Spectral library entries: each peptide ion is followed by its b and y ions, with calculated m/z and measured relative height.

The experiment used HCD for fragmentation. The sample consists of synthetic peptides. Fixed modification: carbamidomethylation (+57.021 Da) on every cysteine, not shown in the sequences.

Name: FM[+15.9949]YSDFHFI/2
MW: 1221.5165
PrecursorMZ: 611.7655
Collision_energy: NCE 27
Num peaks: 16
132.102 1 y1
279.170 13 y2
295.111 50 b2
416.229 17 y3
458.174 6 b3
472.684 15 b7^2
538.231 8 y8^2
546.218 4 b8^2
563.298 12 y4
660.233 3 b5
678.325 7 y5
765.357 24 y6
807.302 6 b6
928.420 100 y7
944.361 8 b7
1075.455 11 y8

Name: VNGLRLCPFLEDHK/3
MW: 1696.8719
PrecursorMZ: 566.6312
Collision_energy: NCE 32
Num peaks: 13
147.113 25 y1
214.119 25 b2
284.172 62 y2
399.199 12 y3
443.227 12 y7^2
528.241 25 y4
641.325 38 y5
714.377 12 y11^2
742.888 75 y12^2
788.394 12 y6
799.909 100 y13^2
813.440 25 b7
885.446 25 y7

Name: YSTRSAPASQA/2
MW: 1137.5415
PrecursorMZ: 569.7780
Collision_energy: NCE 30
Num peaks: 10
218.114 25 y2
305.146 13 y3
382.190 20 b7^2
417.709 27 b8^2
461.225 17 b9^2
473.235 25 y5
525.254 12 b10^2
666.321 91 b6
834.410 100 b8
921.442 63 b9

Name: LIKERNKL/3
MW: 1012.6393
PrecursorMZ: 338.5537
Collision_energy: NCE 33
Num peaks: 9
132.102 10 y1
227.175 2 b2
260.197 4 y2
330.195 8 y5^2
394.243 55 y6^2
450.785 13 y7^2
530.341 18 y4
659.383 100 y5
787.478 68 y6